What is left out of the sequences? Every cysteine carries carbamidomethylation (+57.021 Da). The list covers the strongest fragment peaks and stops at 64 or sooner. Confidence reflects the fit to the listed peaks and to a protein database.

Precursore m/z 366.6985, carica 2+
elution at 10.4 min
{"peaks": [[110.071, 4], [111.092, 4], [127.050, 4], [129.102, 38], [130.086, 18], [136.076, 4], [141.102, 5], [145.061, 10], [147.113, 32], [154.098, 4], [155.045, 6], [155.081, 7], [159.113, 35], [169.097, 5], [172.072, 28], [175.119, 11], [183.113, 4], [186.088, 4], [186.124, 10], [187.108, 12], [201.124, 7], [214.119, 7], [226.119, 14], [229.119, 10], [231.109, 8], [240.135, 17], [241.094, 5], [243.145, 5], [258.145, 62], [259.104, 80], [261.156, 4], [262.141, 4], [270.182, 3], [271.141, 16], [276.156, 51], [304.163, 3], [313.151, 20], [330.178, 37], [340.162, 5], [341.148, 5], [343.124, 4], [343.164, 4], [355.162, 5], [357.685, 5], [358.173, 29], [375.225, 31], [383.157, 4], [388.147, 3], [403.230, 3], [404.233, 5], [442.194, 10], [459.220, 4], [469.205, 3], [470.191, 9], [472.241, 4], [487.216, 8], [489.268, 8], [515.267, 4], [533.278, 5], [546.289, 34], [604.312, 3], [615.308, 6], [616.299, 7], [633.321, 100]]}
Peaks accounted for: 127.050 (int SG-18) | 129.102 (y1-18) | 130.086 (y1-17) | 145.061 (int SG) | 147.113 (y1) | 159.113 (a2) | 169.097 (b2-18) | 172.072 (int GN) | 186.124 (int NV-28) | 187.108 (b2) | 201.124 (int VE-28) | 214.119 (int NV) | 226.119 (b3-18) | 229.119 (int VE) | 241.094 (int SGN-18) | 258.145 (y2-18) | 259.104 (int SGN) | 271.141 (int GNV) | 276.156 (y2) | 330.178 (a4) | 340.162 (b4-18) | 341.148 (b4-17) | 343.164 (int NVE) | 358.173 (b4) | 375.225 (y3) | 472.241 (y4-17) | 489.268 (y4) | 546.289 (y5) | 615.308 (y6-18) | 616.299 (y6-17) | 633.321 (y6)
Best hit: VSGNVEK (almost certain)
Molecular formula: C30H53N9O12
Monoisotopic mass: 731.3814 Da
Precursor mass error: +1.5 ppm
Share of listed intensity explained: 79%
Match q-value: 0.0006
Protein match: Exportin-2 (CSE1L, P55060)
Protein positions: 833-839
Order taken from the database: none

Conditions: Organism of origin: Homo sapiens. Conditions of this sample: strain: HEK293T; material: cells; genotype: overexpression of Flag-tagged Amuc_2172; treatment: bait: Flag-Amuc_2172; extract: anti-Flag immunoprecipitation. Protease for the digest: trypsin. Instrument: Orbitrap Fusion Lumos, HCD.